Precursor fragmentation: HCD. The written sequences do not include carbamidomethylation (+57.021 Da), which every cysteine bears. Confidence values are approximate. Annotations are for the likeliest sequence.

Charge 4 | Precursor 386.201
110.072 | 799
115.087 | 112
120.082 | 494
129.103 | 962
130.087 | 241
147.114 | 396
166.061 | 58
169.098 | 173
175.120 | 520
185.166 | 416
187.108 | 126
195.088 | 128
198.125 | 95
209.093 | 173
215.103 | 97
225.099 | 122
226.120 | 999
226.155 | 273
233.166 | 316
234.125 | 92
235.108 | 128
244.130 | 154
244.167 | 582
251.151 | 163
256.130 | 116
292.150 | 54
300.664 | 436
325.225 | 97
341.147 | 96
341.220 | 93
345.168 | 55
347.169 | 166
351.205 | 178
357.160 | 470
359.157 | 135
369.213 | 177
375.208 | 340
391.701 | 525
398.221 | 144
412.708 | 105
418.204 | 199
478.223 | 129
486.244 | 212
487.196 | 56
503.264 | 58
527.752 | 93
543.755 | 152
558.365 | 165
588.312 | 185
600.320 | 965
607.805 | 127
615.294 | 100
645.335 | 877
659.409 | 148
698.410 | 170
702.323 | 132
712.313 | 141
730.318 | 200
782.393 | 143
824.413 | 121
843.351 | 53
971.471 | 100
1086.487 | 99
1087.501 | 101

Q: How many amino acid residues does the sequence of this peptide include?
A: It has 13 residues.

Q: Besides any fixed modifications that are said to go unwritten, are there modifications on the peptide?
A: No modifications to list.

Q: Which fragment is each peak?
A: y1 +K = 147.114, y2 +P = 244.167, y3 +M = 375.208, y4 +Q = 503.264, y5 +P = 600.320, y5++ = 300.664, y7 +SH = 824.413, y7++ = 412.708, y8 +F = 971.471, y8++ = 486.244, y9++ +D = 543.755, y10++ +K = 607.805, y1-H2O = 129.103, y1-NH3 = 130.087, y2-H2O = 226.155, y5-NH3++ = 292.150, a2 = 185.166, int(PQM) = 357.160, int(DKD) = 359.157, int(DFSH) = 487.196, imm(H) = 110.072, imm(F) = 120.082

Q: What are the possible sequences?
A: IVDKDFSHPQMPK
Conf.: confident, 99%
Other possibilities: none

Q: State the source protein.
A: T-complex protein 1 subunit epsilon (CCT5, P48643), residues 229 to 241.